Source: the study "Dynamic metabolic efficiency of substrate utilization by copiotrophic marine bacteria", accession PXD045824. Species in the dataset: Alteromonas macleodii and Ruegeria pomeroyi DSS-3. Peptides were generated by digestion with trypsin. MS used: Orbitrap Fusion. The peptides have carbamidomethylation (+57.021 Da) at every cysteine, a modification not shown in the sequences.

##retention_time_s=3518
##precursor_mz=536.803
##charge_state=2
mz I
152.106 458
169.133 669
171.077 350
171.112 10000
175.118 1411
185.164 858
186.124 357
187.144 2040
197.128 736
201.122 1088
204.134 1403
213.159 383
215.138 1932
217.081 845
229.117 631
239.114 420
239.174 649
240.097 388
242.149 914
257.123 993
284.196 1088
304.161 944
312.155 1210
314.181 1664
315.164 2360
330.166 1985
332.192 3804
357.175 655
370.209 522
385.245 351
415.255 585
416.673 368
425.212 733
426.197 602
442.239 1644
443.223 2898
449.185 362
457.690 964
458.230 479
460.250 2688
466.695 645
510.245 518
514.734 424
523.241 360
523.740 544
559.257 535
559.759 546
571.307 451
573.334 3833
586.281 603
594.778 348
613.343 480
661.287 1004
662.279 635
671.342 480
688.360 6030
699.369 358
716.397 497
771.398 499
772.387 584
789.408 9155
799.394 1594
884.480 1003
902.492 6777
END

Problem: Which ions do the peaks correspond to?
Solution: b2 171.112; y7 789.408; y8 902.492; y6 688.360; y5 573.334; y3 332.192; y4-17 443.223; y4 460.250; y3-17 315.164; int LT-28 187.144; int LTD 330.166; int LT 215.138; y3-18 314.181; y4-18 442.239; y2 204.134; int LTD-18 312.155; int DI-28 201.122; b3 284.196; y8-18 884.480; int QQ 257.123; int IQ 242.149; int VL-28 185.164; int TD 217.081; int LT-18 197.128; int DIQ 357.175; int DI 229.117; y7-17 772.387; int IQQ 370.209; y7-18 771.398; int VL 213.159; y2-18 186.124; b4 385.245

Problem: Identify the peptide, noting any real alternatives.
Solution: AVLTDIQQGK
Reliability: confident, 99%

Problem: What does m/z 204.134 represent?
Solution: m/z 204.134 represents y2, namely the last 2 residues (GK), charge 1+.

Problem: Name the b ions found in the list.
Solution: b2, b3 and b4.

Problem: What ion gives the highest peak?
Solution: For m/z 171.112, the assignment is b2: the first 2 residues (AV), charge 1+.